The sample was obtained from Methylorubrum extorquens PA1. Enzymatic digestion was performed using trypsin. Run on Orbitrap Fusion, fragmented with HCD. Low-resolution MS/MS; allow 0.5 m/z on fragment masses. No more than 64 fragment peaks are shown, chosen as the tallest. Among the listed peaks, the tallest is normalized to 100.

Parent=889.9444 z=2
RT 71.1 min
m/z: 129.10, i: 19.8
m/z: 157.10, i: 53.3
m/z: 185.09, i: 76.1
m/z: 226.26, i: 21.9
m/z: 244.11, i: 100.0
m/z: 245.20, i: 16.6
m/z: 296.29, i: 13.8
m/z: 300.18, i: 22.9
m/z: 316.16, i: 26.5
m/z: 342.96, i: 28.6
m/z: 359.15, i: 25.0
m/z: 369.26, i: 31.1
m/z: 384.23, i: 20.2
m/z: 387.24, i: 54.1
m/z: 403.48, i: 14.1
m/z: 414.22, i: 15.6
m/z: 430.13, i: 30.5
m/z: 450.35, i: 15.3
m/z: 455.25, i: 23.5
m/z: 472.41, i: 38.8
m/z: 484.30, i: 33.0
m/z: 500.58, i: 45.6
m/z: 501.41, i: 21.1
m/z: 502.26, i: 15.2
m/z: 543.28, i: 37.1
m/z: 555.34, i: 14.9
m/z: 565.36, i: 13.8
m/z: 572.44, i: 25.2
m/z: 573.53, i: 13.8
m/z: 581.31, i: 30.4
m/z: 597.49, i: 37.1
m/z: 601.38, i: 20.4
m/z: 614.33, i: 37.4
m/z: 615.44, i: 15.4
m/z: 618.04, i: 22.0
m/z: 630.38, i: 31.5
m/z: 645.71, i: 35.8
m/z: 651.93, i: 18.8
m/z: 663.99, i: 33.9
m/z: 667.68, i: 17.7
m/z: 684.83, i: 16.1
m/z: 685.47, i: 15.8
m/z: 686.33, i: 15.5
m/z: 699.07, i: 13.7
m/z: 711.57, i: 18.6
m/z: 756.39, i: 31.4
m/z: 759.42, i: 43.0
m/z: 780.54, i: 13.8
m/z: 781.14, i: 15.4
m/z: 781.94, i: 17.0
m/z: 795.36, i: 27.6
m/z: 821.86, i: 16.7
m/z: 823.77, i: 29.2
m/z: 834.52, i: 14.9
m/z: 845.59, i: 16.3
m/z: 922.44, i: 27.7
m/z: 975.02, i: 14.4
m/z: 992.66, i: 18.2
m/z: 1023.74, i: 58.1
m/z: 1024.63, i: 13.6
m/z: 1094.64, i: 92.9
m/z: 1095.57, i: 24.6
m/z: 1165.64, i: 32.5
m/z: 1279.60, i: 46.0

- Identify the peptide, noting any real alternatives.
  ALSDLNAATYESLADPK
Confidence: almost certain

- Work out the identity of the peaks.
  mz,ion
129.10,y1-H2O
157.10,a2
185.09,b2
226.26,y2-H2O
244.11,y2 or a3
359.15,y3
369.26,b4-H2O
387.24,b4
430.13,y4
543.28,y5
614.33,b6
615.44,b6 13C
630.38,y6
685.47,b7
756.39,b8
759.42,y7
845.59,y16-H2O^2+
922.44,y8
1094.64,y10
1095.57,y10 13C
1165.64,y11
1279.60,y12

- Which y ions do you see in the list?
  y3, y4, y5, y6, y7, y8, y10, y11 and y12.

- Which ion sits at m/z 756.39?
  That peak, m/z 756.39, is b8: the first 8 residues (ALSDLNAA), charge 1+.

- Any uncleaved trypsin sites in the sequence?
  There are none.